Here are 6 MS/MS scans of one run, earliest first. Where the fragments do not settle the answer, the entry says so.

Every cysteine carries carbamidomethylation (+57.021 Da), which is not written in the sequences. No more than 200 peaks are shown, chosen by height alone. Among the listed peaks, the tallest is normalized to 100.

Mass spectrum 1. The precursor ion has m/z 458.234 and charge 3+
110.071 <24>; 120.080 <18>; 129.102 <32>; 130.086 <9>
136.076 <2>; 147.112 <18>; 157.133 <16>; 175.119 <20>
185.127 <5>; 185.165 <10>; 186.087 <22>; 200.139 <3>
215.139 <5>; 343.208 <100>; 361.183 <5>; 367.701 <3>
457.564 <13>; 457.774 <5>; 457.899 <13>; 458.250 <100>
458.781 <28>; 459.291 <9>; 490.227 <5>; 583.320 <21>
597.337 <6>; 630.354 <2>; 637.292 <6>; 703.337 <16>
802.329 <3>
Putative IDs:
1. TLRPEHFEGER as its M+2 isotope (confidence 0.99)
Ion assignments:
175.119: y1
361.183: y3
490.227: y4
637.292: y5
215.139: b2
597.337: b5
367.701: b6²⁺
457.564: precursor³⁺
110.071: imm. H
120.080: imm. F
457.899: precursor³⁺ 13C

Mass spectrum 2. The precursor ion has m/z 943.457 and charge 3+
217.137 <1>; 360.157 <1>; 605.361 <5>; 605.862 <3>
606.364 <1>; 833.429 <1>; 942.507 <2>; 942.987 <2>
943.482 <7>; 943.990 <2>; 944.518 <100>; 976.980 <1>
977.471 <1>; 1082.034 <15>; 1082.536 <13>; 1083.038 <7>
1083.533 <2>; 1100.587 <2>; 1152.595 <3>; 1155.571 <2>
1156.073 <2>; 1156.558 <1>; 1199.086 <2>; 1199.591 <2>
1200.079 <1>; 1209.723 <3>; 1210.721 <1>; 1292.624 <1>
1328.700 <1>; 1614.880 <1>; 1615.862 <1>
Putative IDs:
1. MLDASFPLGDDEGVTITYDRGQALSR as its M+1 isotope (confidence 0.60)
2. something else (confidence 0.40)
Ion assignments:
833.429: y15²⁺
1082.034: y20²⁺
1155.571: y21²⁺
1199.086: y22²⁺
360.157: b3
217.137: a2
1082.536: y20²⁺ 13C
1083.038: y20²⁺ 13C2
1083.533: y20²⁺ 13C3
1156.073: y21²⁺ 13C
1199.591: y22²⁺ 13C

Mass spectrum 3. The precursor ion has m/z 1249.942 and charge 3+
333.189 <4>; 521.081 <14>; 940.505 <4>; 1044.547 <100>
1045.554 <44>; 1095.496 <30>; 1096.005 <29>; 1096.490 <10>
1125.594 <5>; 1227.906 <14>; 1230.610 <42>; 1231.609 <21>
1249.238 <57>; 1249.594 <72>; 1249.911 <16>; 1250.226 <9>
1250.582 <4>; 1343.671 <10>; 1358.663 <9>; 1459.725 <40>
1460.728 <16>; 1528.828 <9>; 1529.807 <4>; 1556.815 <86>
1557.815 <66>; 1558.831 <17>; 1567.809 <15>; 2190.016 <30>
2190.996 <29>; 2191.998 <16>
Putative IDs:
1. QALRDIGSVGQFAGGVPAMCDGVTQGEPGMELAIASR as its M+2 isotope (confidence 0.30)
2. QALREVGSVGQFAGGVPAMCDGVTQGEPGMELAIASR as its M+2 isotope (confidence 0.30)
3. something else (confidence 0.40)
Ion assignments under the best match:
333.189: y3
1044.547: y10
1230.610: y12
1358.663: y13
1459.725: y14
2190.016: y21
1095.496: y21²⁺
940.505: b9
1125.594: b11
1556.815: b16
1528.828: a16
1045.554: y10 13C
1096.005: y21²⁺ 13C
1231.609: y12 13C
1460.728: y14 13C
1557.815: b16 13C
1558.831: b16 13C2

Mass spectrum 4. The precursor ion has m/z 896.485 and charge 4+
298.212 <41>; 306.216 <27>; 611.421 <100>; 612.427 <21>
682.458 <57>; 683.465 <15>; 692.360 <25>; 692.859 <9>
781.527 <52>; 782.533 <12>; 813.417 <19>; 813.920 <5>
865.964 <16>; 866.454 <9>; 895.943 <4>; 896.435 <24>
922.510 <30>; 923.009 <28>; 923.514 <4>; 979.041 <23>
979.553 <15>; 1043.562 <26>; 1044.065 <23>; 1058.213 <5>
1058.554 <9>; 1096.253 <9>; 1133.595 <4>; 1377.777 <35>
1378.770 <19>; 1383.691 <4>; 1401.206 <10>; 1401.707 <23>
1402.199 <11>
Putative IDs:
1. ALLLNQDGKTEEALELLESHPAQNGEVAPILLR as its M+1 isotope (confidence 0.90)
Ion assignments:
611.421: y5
306.216: y5²⁺
682.458: y6
781.527: y7
1377.777: y13
865.964: y16²⁺
922.510: y17²⁺
979.041: y18²⁺
1043.562: y19²⁺
298.212: b3
1383.691: b13
692.360: b13²⁺
813.417: b15²⁺
1401.206: b26²⁺
612.427: y5 13C
683.465: y6 13C
692.859: b13²⁺ 13C
782.533: y7 13C
813.920: b15²⁺ 13C
923.009: y17²⁺ 13C
923.514: y17²⁺ 13C2
1044.065: y19²⁺ 13C
1378.770: y13 13C
1401.707: b26²⁺ 13C
1402.199: b26²⁺ 13C2

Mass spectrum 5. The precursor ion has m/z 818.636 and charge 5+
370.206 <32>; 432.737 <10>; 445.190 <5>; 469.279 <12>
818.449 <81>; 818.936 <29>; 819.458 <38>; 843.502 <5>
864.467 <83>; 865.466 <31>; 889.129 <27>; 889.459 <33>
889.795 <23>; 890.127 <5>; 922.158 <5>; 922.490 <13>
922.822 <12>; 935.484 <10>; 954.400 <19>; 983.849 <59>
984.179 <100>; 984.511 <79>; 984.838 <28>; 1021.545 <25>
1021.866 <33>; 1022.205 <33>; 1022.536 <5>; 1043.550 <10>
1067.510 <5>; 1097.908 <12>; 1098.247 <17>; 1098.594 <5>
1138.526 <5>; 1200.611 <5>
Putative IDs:
1. GAQLVTDIDLLGQVWDGRPALPGNPVYQHLPPHATVSR as its M+1 isotope (confidence 0.60)
2. something else (confidence 0.40)
Ion assignments:
864.467: y8
432.737: y8²⁺
935.484: y17²⁺
889.129: y24³⁺
922.158: y25³⁺
983.849: y27³⁺
1021.545: y28³⁺
370.206: b4
469.279: b5
445.190: int(TDID)
865.466: y8 13C
889.459: y24³⁺ 13C
889.795: y24³⁺ 13C2
890.127: y24³⁺ 13C3
922.490: y25³⁺ 13C
922.822: y25³⁺ 13C2
984.179: y27³⁺ 13C
984.511: y27³⁺ 13C2
984.838: y27³⁺ 13C3

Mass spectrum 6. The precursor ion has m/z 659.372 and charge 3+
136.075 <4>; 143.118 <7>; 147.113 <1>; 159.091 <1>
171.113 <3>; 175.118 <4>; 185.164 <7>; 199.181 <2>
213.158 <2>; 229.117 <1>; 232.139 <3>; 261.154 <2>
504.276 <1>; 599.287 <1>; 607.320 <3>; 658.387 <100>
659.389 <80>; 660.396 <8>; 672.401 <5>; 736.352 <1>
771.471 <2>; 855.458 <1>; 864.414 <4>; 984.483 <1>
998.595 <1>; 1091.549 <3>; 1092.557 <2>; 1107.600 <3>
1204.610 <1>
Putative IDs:
1. HIDQLEQLGGLVGQIINK as its M+1 isotope (confidence 0.99)
Ion assignments:
147.113: y1
261.154: y2
672.401: y6
771.471: y7
998.595: y10
607.320: b5
736.352: b6
864.414: b7
1091.549: b10
1204.610: b11
1092.557: b10 13C

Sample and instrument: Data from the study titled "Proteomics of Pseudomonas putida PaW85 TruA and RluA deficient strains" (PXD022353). The analysed material came from Pseudomonas putida KT2440. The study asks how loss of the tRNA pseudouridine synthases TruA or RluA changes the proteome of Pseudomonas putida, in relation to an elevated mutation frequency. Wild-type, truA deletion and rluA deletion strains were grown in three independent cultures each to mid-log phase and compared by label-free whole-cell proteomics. Sample details: strain: PaW85 (KT2440 isogenic); material: whole cells; genotype: truA deletion; medium: M9 glucose + casamino acids; time: mid-log phase. Digested with trypsin. The peptides were measured on LTQ Orbitrap XL.